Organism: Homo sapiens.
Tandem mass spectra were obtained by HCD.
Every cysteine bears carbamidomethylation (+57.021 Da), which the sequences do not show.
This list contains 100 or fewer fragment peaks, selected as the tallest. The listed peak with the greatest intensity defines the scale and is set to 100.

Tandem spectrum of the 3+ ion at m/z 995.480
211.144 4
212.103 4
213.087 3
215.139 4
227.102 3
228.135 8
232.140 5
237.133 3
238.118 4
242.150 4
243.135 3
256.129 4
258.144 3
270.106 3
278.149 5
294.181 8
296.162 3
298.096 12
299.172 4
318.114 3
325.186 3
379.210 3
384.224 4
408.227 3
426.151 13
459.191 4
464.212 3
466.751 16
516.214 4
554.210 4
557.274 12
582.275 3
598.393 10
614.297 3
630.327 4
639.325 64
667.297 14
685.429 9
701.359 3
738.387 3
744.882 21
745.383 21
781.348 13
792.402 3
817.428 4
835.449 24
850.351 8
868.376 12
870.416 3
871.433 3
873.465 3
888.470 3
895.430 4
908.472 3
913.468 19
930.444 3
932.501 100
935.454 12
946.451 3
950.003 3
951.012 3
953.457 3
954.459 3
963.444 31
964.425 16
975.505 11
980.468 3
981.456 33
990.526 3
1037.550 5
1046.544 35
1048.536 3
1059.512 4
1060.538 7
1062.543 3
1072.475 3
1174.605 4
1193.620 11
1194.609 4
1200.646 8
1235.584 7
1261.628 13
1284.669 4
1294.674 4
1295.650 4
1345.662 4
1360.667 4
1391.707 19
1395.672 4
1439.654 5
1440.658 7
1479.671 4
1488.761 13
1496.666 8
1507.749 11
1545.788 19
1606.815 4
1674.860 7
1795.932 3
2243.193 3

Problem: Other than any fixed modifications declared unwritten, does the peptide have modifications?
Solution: No, none.

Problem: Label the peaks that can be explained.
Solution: y(2)+ 232.14, y(3)+ 379.21, y(5)+ 639.33, y(6)+ 738.39, y(7)+ 835.45, y(8)+ 932.50, y(8)++ 466.75, y(9)+ 1046.54, y(10)+ 1193.62, y(11)+ 1294.67, y(12)+ 1391.71, y(13)+ 1488.76, y(13)++ 744.88, y(14)+ 1545.79, y(15)+ 1674.86, b(2)+ 298.10, b(3)+ 426.15, b(4)+ 554.21, b(5)+ 667.30, b(6)+ 781.35, b(7)+ 868.38, b(8)+ 981.46, b(12)+ 1439.65, b(13)+ 1496.67, b(7)-H2O+ 850.35, b(8)-H2O+ 963.44, b(8)-NH3+ 964.43, a(2)+ 270.11, a(8)+ 953.46, internal-LP 211.14, internal-NP 212.10, internal-LN 228.14, internal-QL 242.15, internal-PPT-H2O 278.15, internal-PPV 294.18, internal-PPT 296.16, internal-MEG 318.11, internal-NPPV 408.23, internal-PTME 459.19, internal-PTMEG 516.21, internal-PPTFN 557.27, y(13)++ isotope 745.38, a(8)+ isotope 954.46, b(12)+ isotope 1440.66

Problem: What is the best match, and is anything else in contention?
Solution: CHQQLNSLPTMEGPPTFNPPVPYFGR
Probability correct: 0.99

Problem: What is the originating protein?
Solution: Galectin-4 (LGALS4, P56470), residues 172 to 197.

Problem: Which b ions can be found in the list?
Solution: b2, b3, b4, b5, b6, b7, b8, b12 and b13.